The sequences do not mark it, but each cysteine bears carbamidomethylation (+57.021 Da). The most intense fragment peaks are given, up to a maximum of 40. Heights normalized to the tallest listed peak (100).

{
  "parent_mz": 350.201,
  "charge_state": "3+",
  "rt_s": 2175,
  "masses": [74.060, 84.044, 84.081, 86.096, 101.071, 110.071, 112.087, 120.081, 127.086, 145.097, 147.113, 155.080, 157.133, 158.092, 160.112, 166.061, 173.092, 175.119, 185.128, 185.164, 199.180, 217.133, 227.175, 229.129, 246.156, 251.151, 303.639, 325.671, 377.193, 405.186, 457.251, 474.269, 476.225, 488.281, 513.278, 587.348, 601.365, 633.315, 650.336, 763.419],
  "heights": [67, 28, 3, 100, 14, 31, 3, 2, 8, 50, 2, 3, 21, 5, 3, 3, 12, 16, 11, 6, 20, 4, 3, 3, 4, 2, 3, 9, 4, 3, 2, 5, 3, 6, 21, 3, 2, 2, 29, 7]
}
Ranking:
1) TALIHD[-18.0106]GLAR (85%)
Modifications: dehydration on D6
Formula: C46H77N15O13
Calculated monoisotopic mass: 1047.5825 Da
Explained intensity: 81%
Residues whose order the peaks leave open: D6-L8
Assigned peaks: 74.06 = a1, 86.10 = imm. L/I, 110.07 = imm. H, 112.09 = imm. R-17, 145.10 = a2, 155.08 = b2-18, 157.13 = int AL-28, 158.09 = y1-17, 173.09 = b2, 175.12 = y1, 185.13 = int AL, 199.18 = int LI-28, 227.18 = int LI, 229.13 = y2-17, 246.16 = y2, 251.15 = int IH, 325.67 = y6^2, 405.19 = int IHD[-18.0106]G, 474.27 = y9^2, 513.28 = y5, 633.32 = y6-17, 650.34 = y6, 763.42 = y7

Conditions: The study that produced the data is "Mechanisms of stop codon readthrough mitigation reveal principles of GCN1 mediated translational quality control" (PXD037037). Organisms in this study: Caenorhabditis elegans and Homo sapiens. Protease: trypsin. The mass spectrometer used was Q Exactive HF, with HCD as the fragmentation method.